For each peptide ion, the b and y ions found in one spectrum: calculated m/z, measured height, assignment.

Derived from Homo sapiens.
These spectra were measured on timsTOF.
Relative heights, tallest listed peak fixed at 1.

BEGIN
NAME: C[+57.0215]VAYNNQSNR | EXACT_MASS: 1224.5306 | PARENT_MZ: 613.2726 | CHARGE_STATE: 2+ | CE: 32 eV
m/z | rel_int | Annotation
:-: | :-: | :-:
504.252 | 0.91 | y4
608.250 | 0.96 | b5
618.295 | 0.44 | y5
732.338 | 1.00 | y6
966.439 | 0.68 | y8
END

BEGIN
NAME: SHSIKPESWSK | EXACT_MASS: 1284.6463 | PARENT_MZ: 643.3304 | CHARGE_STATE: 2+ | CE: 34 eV
m/z | rel_int | Annotation
:-: | :-: | :-:
312.130 | 0.53 | b3
507.256 | 0.25 | y4
553.309 | 1.00 | b5
861.446 | 0.50 | y7
1061.563 | 0.92 | y9
END

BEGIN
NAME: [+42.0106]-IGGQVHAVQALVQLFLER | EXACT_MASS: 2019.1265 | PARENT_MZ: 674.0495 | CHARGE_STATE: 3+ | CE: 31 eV
m/z | rel_int | Annotation
:-: | :-: | :-:
403.232 | 1.00 | y6++
452.766 | 0.98 | y7++
502.270 | 0.48 | b10++
509.308 | 0.56 | y8++
608.346 | 0.64 | b12++
705.368 | 0.56 | b7
728.917 | 0.74 | b14++
904.513 | 0.34 | y16++
904.525 | 0.40 | y7
1003.532 | 0.75 | b10
1017.609 | 0.17 | y8
END

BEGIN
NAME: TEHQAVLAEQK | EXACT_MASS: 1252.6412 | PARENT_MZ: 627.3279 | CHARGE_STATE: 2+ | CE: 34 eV
m/z | rel_int | Annotation
:-: | :-: | :-:
368.156 | 0.73 | b3
404.214 | 0.95 | y3
588.335 | 0.45 | y5
666.321 | 0.83 | b6
758.441 | 0.56 | y7
779.405 | 0.38 | b7
850.442 | 1.00 | b8
886.499 | 0.51 | y8
979.484 | 0.61 | b9
END

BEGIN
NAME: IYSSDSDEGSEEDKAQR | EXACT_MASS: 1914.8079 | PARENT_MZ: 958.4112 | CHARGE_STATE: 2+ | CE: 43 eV
m/z | rel_int | Annotation
:-: | :-: | :-:
374.215 | 0.70 | y3
502.310 | 0.66 | y4
566.246 | 0.71 | b5
617.337 | 1.00 | y5
653.278 | 0.09 | b6
746.379 | 0.93 | y6
897.347 | 0.51 | b8
1019.475 | 0.35 | y9
1263.545 | 0.11 | y11
1350.577 | 0.50 | y12
END

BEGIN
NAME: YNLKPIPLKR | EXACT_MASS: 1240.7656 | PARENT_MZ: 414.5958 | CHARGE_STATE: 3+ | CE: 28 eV
m/z | rel_int | Annotation
:-: | :-: | :-:
278.114 | 0.37 | b2
303.214 | 0.68 | y2
391.198 | 0.30 | b3
416.298 | 0.56 | y3
513.351 | 1.00 | y4
616.345 | 0.49 | b5
626.435 | 0.75 | y5
723.488 | 0.80 | y6
851.583 | 0.65 | y7
END

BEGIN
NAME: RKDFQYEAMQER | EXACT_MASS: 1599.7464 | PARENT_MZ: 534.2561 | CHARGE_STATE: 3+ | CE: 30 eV
m/z | rel_int | Annotation
:-: | :-: | :-:
338.182 | 0.58 | b5++
400.230 | 0.50 | b3
432.220 | 0.81 | y3
484.235 | 0.58 | b7++
563.261 | 0.73 | y4
634.298 | 1.00 | y5
675.357 | 0.20 | b5
763.340 | 0.76 | y6
838.421 | 0.10 | b6
926.404 | 0.30 | y7
END

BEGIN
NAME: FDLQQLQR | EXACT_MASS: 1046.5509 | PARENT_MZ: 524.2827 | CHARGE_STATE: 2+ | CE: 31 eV
m/z | rel_int | Annotation
:-: | :-: | :-:
263.103 | 0.31 | b2
303.178 | 0.33 | y2
416.262 | 0.27 | y3
504.245 | 0.55 | b4
544.320 | 1.00 | y4
632.304 | 0.55 | b5
672.379 | 0.74 | y5
785.463 | 0.28 | y6
900.490 | 0.50 | y7
END

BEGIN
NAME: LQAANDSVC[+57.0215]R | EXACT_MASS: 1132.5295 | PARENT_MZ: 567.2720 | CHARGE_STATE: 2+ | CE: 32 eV
m/z | rel_int | Annotation
:-: | :-: | :-:
313.187 | 0.21 | b3
434.218 | 0.34 | y3
521.250 | 0.60 | y4
636.277 | 0.50 | y5
750.320 | 0.12 | y6
799.394 | 0.41 | b8
821.357 | 0.38 | y7
892.394 | 1.00 | y8
END